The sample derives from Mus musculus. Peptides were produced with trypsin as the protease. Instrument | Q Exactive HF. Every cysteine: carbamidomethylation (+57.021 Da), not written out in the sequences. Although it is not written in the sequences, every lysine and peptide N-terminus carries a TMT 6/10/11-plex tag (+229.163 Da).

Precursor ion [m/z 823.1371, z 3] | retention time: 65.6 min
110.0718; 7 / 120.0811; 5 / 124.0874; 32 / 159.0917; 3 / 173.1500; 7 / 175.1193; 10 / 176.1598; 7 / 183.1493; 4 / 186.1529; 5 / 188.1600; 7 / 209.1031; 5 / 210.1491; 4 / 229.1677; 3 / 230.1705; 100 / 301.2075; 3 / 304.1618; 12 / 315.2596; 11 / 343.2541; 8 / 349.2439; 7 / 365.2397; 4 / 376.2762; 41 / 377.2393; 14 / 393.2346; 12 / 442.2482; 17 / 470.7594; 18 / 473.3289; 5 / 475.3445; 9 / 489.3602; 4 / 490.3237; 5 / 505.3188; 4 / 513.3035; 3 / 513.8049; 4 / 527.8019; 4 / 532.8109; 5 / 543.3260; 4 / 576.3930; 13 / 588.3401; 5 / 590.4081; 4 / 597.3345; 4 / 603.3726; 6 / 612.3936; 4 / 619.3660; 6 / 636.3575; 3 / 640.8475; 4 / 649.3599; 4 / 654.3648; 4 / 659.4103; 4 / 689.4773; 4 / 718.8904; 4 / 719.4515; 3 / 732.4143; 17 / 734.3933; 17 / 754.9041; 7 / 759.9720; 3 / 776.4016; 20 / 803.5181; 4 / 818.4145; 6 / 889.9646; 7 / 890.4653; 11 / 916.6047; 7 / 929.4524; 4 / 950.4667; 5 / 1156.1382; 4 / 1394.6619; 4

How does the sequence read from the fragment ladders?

The precursor appears at m/z 823.1371 with charge 3+; its neutral mass is 2466.389 Da.

In the y series, reading runs from the C-terminus and begins at water plus a proton (19.018):
y1 376.2762: +357.2584 = K(+229.16)
y2 475.3445: +99.0683 = V
y3 576.3930: +101.0485 = T
y4 689.4773: +113.0843 = L/I
y5 803.5181: +114.0408 = N
y6 916.6047: +113.0866 = L/I
From the final y ion to the full peptide (MH+): 1550.79 = residues not identified by this step

The b-ion series, read from the N-terminus, with a start of 1.007 (one proton):
b1 377.2393: +376.2320 = F with the terminal +229.16
b2 490.3237: +113.0844 = L/I
b3 619.3660: +129.0423 = E
b4 734.3933: +115.0273 = D
b6 950.4667: +216.0734 = possibly D + T, or E + S

From b 950.4667, y 916.6047 and the neutral mass: 601.33 = residues not identified by this step

Combined: FLED[216.0734 Da][601.33 Da]LNLTVK. These steps give only the mass of each gap. Each L may be isoleucine.

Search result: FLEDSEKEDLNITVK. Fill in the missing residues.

Gap 216.0734 -> SE (216.075)
Gap 601.33 -> K(tmt)ED (601.327)
Total: 2466.383 Da calculated, 2466.389 Da from the precursor.

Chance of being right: 99%
Peaks accounted for: 120.0811 is imm. F; 230.1705 is whole tag; 349.2439 is a1+; 376.2762 is y1+; 377.2393 is b1+; 475.3445 is y2+; 490.3237 is b2+; 576.3930 is y3+; 619.3660 is b3+; 654.3648 is b7++; 689.4773 is y4+; 718.8904 is b8++; 734.3933 is b4+; 776.4016 is b9++; 803.5181 is y5+; 889.9646 is b11++; 890.4653 is b11++ iso1; 916.6047 is y6+; 950.4667 is b6+